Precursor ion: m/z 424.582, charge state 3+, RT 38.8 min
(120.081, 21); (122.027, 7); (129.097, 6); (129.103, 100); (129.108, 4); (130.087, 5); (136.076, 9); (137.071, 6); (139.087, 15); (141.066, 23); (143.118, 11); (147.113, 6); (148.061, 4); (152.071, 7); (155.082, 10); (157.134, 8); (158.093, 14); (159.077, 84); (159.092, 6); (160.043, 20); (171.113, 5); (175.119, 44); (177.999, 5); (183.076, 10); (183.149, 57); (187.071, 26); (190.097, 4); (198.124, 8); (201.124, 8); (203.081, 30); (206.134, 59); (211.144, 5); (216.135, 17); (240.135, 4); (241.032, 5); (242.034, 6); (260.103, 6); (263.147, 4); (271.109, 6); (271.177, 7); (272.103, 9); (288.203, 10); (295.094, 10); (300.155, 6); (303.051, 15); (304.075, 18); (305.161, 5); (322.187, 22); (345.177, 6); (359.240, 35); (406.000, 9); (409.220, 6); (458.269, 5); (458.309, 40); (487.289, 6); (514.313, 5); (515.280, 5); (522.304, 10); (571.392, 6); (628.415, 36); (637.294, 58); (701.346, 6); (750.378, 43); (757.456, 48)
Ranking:
* DALSKEGIVALR (prob. 99%)
Calculated monoisotopic mass: 1270.7245 Da | Backbone bonds with an ion: 9 of 11 | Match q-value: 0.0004 | Protein: T-complex protein 1 subunit zeta (CCT6A, P40227) | Residues: 303-314 | Measured neutral mass: 1270.724 Da | Cleavage: one end was not made by the enzyme
Ions assigned:
175.119	y1
288.203	y2
359.240	y3
458.309	y4
571.392	y5
628.415	y6
757.456	y7
187.071	b2
300.155	b3
515.280	b5
701.346	b7
158.093	y1-NH3
271.177	y2-NH3
159.077	a2
487.289	a5
345.177	internal SKE

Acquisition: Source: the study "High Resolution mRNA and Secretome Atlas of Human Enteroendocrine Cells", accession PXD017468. Species: Homo sapiens. The sample: material: organoid conditioned medium; treatment: forskolin; dose: 10 µM; time: 24 h secretion after 5 days differentiation; extract: 10 kDa filtrate, endogenous peptides. The digesting enzyme was trypsin. Spectra were recorded on Q Exactive HF using HCD fragmentation.